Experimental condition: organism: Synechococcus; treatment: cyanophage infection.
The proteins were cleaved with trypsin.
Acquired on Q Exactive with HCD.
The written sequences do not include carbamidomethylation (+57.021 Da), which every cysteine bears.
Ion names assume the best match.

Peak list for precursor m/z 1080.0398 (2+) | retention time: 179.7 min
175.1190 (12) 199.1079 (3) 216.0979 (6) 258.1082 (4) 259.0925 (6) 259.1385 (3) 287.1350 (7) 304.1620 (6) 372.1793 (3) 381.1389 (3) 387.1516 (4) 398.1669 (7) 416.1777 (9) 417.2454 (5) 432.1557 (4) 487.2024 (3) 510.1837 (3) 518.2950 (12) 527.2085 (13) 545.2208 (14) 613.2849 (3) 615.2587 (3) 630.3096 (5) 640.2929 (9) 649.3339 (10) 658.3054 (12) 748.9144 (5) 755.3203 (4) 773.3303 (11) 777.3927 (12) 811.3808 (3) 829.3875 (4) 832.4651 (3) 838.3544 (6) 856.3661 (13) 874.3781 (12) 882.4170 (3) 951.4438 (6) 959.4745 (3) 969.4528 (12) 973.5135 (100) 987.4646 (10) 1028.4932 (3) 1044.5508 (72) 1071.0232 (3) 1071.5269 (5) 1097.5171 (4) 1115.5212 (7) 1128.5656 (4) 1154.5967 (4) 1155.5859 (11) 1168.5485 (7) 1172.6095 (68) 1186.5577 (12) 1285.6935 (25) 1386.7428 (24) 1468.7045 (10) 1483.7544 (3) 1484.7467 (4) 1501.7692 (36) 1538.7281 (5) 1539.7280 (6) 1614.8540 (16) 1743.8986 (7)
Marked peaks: 175.1190: y1, 216.0979: b3, 258.1082: internal-GAE, 259.0925: internal-EE, 259.1385: a4, 287.1350: b4, 304.1620: y2, 372.1793: internal-EEL, 387.1516: internal-GAEE, 398.1669: b5-H2O, 416.1777: b5, 417.2454: y3, 487.2024: internal-EELD, 518.2950: y4, 527.2085: b6-H2O, 545.2208: b6, 630.3096: a7, 640.2929: b7-H2O, 649.3339: y5, 658.3054: b7, 755.3203: b8-H2O, 773.3303: b8, 777.3927: y6, 856.3661: b9-H2O, 874.3781: b9, 959.4745: a10, 969.4528: b10-H2O, 973.5135: y8, 987.4646: b10, 1044.5508: y9, 1071.0232: p-H2O²⁺, 1071.5269: p-NH3²⁺, 1097.5171: b11-H2O, 1115.5212: b11, 1154.5967: y10-H2O, 1155.5859: y10-NH3, 1168.5485: b12-H2O, 1172.6095: y10, 1186.5577: b12, 1285.6935: y11, 1386.7428: y12, 1483.7544: y13-H2O, 1484.7467: y13-NH3, 1501.7692: y13, 1614.8540: y14, 1743.8986: y15
Proposed peptides:
- SAGAEELDTLQAPVQMTLER	confident, 99%
Modified residues: none
Chemical formula: C90H151N25O34S
Calculated mass: 2158.0576 Da
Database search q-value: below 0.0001
Precursor neutral mass: 2158.065 Da
Stretches of unproven order: S1-G3, P13-V14